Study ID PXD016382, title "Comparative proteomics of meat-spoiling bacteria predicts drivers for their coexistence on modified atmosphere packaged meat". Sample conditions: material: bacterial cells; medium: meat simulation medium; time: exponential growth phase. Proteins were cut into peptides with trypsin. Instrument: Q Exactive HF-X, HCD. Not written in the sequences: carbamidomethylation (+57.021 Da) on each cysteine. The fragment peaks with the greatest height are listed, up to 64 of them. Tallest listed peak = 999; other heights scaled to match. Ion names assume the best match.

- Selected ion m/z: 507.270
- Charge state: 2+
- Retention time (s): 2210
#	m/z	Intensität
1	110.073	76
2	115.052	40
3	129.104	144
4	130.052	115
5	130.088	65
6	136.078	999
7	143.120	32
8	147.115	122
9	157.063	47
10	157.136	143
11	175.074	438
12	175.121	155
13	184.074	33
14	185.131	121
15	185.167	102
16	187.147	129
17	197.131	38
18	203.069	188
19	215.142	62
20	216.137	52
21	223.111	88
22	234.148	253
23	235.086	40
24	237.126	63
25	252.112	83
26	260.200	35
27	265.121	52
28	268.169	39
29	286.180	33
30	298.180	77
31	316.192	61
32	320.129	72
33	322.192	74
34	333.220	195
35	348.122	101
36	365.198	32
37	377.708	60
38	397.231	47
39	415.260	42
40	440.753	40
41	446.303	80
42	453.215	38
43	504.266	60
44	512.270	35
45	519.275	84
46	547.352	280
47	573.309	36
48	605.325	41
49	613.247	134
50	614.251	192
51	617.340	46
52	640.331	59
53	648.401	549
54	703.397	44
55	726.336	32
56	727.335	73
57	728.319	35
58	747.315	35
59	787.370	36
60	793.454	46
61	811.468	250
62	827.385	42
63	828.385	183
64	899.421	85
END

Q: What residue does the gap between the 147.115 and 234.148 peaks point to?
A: The spacing comes out at 87.033. That corresponds to serine (S), residue mass 87.032.

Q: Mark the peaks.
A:
  147.115 y1 +K
  234.148 y2 +S
  333.220 y3 +V
  446.303 y4 +I
  547.352 y5 +T
  648.401 y6 +T
  811.468 y7 +Y
  203.069 b2 +DS
  129.104 y1-H2O
  130.088 y1-NH3
  216.137 y2-H2O
  316.192 y3-NH3
  215.142 y4-NH3++
  793.454 y7-H2O
  397.231 y7-H2O++
  440.753 y8-H2O++
  348.122 b3-H2O
  175.074 a2
  237.126 int(YT-CO)
  265.121 int(YT)
  415.260 int(TTIV)
  136.078 imm(Y)

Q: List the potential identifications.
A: DSYTTIVSK (firm)
Likely interfering peptide: LATICYDR (2+, m/z 506.26): y1 175.121, b2 185.131, b3 286.180, y3 453.215, y4 613.247, y5 726.336, y6 827.385